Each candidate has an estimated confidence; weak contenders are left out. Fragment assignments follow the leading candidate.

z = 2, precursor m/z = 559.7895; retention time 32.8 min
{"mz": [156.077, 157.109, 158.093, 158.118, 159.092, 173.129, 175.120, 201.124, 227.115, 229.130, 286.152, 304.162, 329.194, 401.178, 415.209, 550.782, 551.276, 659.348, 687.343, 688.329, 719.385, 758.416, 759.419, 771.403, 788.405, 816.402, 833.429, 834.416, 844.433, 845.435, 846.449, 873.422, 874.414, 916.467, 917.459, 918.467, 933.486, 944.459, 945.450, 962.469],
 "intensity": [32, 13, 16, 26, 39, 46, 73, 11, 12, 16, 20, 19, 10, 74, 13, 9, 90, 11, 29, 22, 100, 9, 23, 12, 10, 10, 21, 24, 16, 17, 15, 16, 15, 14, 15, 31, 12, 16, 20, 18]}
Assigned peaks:
- y(1), 175.120
- y(6), 719.385
- y(7), 833.429
- y(8), 962.469
- b(2), 286.152
- b(6), 687.343
- b(7), 873.422
- b(8), 944.459
- y(1)-H2O, 157.109
- y(1)-NH3, 158.093
- y(2)-NH3, 229.130
- y(3)-NH3, 415.209
- y(7)-NH3, 816.402
- y(8)-NH3, 945.450
- a(6), 659.348
- a(8), 916.467
- precursor-H2O^2, 550.782
- precursor-NH3^2, 551.276
- int(SL-CO), 173.129
- int(SL), 201.124
- imm. W, 159.092
Interpretation: RENSSLWAR
Confidence: confident
Mods: none | Calculated monoisotopic mass: 1117.5629 Da | Mass error: +1.4 ppm | Explained intensity: 60% | Bond coverage: 6 of 8 | Taxon: Chlamydomonas reinhardtii

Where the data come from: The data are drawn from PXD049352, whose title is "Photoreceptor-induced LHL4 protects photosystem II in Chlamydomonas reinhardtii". The specimen is from Chlamydomonas reinhardtii. The digest was prepared with trypsin. Instrument | Orbitrap Exploris 480.